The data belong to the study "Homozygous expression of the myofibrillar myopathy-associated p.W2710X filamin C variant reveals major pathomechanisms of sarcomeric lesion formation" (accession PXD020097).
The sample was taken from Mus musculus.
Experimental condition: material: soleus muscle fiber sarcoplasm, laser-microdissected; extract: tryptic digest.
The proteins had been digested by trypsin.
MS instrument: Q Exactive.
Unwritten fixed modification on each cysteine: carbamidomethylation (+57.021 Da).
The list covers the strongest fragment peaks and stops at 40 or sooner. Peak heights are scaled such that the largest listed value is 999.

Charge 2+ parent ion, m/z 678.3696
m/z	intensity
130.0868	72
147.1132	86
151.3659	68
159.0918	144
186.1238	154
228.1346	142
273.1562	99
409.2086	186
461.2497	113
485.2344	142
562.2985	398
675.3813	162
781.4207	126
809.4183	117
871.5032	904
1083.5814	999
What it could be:
- SGKPDPVITWQK [0.99]
Modified residues: none | Mass error: +0.1 ppm | Share of listed intensity explained: 88% | Protein: Titin (Ttn, A2ASS6) | Organism: Mus musculus | Residues the ladder does not order: S1-K3, P4-D5, P6-V7, W10-Q11
Assignments: y1 at 147.1132 | y3 at 461.2497 | y4 at 562.2985 | y5 at 675.3813 | y7 at 871.5032 | y9 at 1083.5814 | b3 at 273.1562 | b5 at 485.2344 | y1-NH3 at 130.0868 | int(GK) at 186.1238 | int(PDPV) at 409.2086 | W immonium at 159.0918